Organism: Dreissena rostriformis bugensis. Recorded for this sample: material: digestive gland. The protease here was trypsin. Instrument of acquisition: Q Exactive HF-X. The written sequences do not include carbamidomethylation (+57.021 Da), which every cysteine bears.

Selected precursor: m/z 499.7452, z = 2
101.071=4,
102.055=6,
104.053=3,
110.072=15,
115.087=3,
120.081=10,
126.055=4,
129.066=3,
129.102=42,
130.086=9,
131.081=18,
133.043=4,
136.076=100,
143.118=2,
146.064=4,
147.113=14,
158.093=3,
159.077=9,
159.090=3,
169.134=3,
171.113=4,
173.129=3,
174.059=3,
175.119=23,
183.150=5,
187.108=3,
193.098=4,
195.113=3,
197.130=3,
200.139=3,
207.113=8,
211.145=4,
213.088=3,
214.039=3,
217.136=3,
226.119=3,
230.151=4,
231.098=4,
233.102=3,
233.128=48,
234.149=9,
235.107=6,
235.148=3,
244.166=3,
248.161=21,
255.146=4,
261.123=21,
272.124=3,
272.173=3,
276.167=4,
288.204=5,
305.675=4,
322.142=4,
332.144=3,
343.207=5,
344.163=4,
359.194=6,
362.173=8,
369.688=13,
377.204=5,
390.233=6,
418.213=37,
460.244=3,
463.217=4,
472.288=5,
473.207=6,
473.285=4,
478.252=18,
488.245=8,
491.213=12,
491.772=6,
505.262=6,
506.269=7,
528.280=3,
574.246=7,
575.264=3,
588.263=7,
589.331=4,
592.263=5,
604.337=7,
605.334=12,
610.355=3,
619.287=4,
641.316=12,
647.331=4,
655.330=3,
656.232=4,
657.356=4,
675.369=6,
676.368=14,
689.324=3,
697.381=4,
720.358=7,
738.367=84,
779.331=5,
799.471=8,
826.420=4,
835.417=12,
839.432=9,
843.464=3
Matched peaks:
102.055: imm(E)
129.102: y1-H2O
130.086: y1-NH3
136.076: imm(Y)
147.113: y1
195.113: internal PP
213.088: internal TE-H2O
230.151: y2-H2O
231.098: internal TE
233.128: a2
248.161: y2
261.123: b2
332.144: internal TET
344.163: internal PYT-H2O
359.194: y3-H2O
362.173: internal PYT
369.688: y6 2+
377.204: y3
418.213: y7 2+
460.244: y4-H2O
478.252: y4
491.213: internal PYTE
588.263: internal PPYTE
592.263: internal PYTET
641.316: y5
720.358: y6-H2O
738.367: y6
835.417: y7
Rank 1: YPPYTETK
Confidence in the match: 99%
PTMs: none
Theoretical neutral mass: 997.4757 Da
Bonds covered: 7 of 7
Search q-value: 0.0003
Protein: Aldehyde dehydrogenase (DPMN_011978, A0A9D4S0V5)
Protein positions: 444-451
Precursor neutral mass: 997.476 Da
Order not fixed by the main ion series: none